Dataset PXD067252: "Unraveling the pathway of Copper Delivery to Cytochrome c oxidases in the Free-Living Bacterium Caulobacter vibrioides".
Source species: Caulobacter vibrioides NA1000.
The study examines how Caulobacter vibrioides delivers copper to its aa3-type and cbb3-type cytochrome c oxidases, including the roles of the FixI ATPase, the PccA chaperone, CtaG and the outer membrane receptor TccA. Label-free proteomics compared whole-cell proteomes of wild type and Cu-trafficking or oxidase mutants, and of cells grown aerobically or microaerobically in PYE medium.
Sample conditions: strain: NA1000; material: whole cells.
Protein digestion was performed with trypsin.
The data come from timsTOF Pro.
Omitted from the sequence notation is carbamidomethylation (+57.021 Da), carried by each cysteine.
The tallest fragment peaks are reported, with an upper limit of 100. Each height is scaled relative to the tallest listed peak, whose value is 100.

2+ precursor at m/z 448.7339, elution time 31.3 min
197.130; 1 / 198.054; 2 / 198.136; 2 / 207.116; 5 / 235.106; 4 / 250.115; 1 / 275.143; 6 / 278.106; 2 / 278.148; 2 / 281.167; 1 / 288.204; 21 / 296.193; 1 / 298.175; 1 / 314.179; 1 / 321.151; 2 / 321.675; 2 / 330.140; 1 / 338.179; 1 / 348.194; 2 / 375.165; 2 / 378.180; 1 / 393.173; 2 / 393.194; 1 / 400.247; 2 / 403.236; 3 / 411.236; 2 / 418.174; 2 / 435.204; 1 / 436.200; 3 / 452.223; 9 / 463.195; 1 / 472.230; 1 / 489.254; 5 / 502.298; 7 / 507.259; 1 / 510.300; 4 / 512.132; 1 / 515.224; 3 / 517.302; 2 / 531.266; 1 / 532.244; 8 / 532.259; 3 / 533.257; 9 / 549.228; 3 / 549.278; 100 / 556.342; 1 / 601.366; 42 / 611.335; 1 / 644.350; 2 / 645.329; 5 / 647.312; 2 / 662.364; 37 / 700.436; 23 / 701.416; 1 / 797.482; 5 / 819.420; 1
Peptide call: SFLPNYR
Probability correct: 99%
Chemical formula: C42H61N11O11; Calculated monoisotopic mass: 895.4552 Da; Mass error: -2.2 ppm; Share of listed intensity explained: 50%; Protein match: Glutamine-dependent NAD(+) synthetase (nadE, A0A0H3CE54); Location: 125-131; Protein's organism: Caulobacter vibrioides; Measured neutral mass: 895.453 Da
Annotation: 338.179 y2 | 452.223 y3 | 549.278 y4 | 275.143 y4++ | 662.364 y5 | 235.106 b2 | 348.194 b3 | 321.151 y2-NH3 | 435.204 y3-NH3 | 531.266 y4-H2O | 532.259 y4-NH3 | 645.329 y5-NH3 | 207.116 a2 | 375.165 PNY internal